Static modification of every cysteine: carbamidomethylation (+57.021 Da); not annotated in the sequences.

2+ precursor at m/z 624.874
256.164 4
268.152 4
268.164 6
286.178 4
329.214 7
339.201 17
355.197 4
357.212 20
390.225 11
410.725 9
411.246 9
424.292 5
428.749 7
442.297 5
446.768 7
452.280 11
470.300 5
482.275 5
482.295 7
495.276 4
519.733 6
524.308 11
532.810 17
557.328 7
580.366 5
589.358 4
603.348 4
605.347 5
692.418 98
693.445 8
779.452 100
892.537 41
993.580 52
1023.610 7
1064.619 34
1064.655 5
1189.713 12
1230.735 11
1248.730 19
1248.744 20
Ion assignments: 256.164 is b3 | 339.201 is b4-H2O | 357.212 is b4 | 390.225 is y7^2+ | 411.246 is y3 | 446.768 is y8^2+ | 452.280 is b5-H2O | 470.300 is b5 | 482.275 is y4 | 524.308 is y10-NH3^2+ | 532.810 is y10^2+ | 557.328 is b6 | 589.358 is y11^2+ | 692.418 is y6 | 779.452 is y7 | 892.537 is y8 | 993.580 is y9 | 1064.619 is y10 | 1248.744 is parent
Best match: AIATLSPIAHVR [very high]
Bonds covered: 8 of 11 | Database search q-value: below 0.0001 | Source protein: histidine kinase (CCNA_01352, A0A0H3C728) | Taxon: Caulobacter vibrioides | Peptide ends: one end was not made by the enzyme

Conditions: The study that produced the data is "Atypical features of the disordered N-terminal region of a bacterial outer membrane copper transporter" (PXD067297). The sample derives from Caulobacter vibrioides NA1000. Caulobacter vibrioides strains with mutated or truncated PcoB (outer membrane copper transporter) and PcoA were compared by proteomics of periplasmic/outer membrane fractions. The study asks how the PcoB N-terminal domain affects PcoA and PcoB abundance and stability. Experimental condition: strain: NA1000; medium: PYE. The peptides result from digestion with trypsin. The instrument was timsTOF Pro.